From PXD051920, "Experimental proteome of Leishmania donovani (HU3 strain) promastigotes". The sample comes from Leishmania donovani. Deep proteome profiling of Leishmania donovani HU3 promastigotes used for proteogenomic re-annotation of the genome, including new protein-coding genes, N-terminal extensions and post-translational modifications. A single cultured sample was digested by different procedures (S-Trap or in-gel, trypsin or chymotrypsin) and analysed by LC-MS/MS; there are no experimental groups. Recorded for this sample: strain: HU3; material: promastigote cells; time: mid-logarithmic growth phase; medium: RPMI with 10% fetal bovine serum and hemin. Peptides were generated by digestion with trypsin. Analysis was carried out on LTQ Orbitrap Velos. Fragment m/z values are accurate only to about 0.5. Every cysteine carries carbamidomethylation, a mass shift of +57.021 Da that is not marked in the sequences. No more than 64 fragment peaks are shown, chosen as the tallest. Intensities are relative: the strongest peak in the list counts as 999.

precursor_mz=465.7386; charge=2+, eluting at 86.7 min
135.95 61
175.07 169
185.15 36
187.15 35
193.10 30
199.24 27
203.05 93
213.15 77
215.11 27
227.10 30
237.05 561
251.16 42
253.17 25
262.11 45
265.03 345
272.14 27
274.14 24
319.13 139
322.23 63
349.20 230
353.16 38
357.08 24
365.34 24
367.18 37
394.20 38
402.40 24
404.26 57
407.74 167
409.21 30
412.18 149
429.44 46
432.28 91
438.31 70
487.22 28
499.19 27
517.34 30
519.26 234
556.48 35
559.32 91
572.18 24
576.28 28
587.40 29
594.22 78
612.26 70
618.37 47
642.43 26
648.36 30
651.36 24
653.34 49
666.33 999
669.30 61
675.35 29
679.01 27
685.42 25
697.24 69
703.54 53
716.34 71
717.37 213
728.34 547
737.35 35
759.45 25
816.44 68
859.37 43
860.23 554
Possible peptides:
* TYFSIGSR | 99%
Chemical formula: C42H63N11O13
Bonds covered: 6 of 7
Protein match: Hypothetical_protein_conserved (CGC20_0865, A0A3S7X8W1)
Protein's organism: Leishmania donovani
Measured neutral mass: 929.463 Da
Peaks accounted for: 175.07 is y1; 262.11 is y2; 319.13 is y3; 432.28 is y4; 519.26 is y5; 666.33 is y6; 265.03 is b2; 412.18 is b3; 499.19 is b4; 612.26 is b5; 669.30 is b6; 648.36 is y6-H2O; 394.20 is b3-H2O; 594.22 is b5-H2O; 651.36 is b6-H2O; 237.05 is a2; 728.34 is a7; 135.95 is Y immonium